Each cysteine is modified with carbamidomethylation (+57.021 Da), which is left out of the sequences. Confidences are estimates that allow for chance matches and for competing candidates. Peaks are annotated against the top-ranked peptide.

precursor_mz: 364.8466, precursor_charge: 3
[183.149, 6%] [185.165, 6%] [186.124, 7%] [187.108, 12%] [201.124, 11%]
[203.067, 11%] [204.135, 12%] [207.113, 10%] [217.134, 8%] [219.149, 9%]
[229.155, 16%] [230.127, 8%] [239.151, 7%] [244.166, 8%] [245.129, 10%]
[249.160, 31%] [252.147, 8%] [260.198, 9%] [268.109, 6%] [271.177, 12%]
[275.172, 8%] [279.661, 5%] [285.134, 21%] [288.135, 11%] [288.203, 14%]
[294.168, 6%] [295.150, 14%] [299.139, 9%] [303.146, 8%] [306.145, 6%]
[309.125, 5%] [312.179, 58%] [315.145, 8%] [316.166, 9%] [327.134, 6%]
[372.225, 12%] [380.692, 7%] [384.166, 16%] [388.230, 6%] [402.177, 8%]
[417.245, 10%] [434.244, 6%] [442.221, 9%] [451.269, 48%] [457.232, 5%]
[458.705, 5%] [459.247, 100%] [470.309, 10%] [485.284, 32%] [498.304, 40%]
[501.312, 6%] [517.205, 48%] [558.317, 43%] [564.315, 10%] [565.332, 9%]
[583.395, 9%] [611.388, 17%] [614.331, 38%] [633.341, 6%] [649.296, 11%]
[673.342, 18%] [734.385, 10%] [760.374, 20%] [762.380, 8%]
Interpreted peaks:
y3++ 230.13
y4++ 279.66
y2-H2O+ 294.17
y2-NH3+ 295.15
y2+ 312.18
b3-H2O+ 315.15
y6++ 380.69
b4-H2O+ 402.18
y3-NH3+ 442.22
y3+ 459.25
b5-H2O+ 517.21
y4+ 558.32
y5+ 673.34
y6+ 760.37
Proposed peptide: QGFSDVFHR
Probability correct: 99%
Modified residues: none | Calculated mass: 1091.5148 Da | Mass error: +2.9 ppm | Share of listed intensity explained: 37% | Cleavages seen: 5 of 8 | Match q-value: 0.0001 | Precursor neutral mass: 1091.518 Da

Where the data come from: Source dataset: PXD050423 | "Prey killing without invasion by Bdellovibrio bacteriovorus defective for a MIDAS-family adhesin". Proteomics of empty E. coli prey bdelloplasts left after predation by a Bdellovibrio bacteriovorus mutant lacking the MIDAS adhesin gene bd0875. The aim was to show that predator proteins secreted during failed invasion remain in the dead prey. A single enriched sample was analysed. Recorded for this sample: organism: Escherichia coli prey with Bdellovibrio bacteriovorus predator; strain: B. bacteriovorus HD100 Δbd0875 on E. coli S17-1; material: empty bdelloplasts enriched by Percoll gradient; genotype: predator deletion of bd0875 (MIDAS adhesin). The proteins were cleaved with trypsin. MS instrument: Q Exactive | fragmentation: HCD.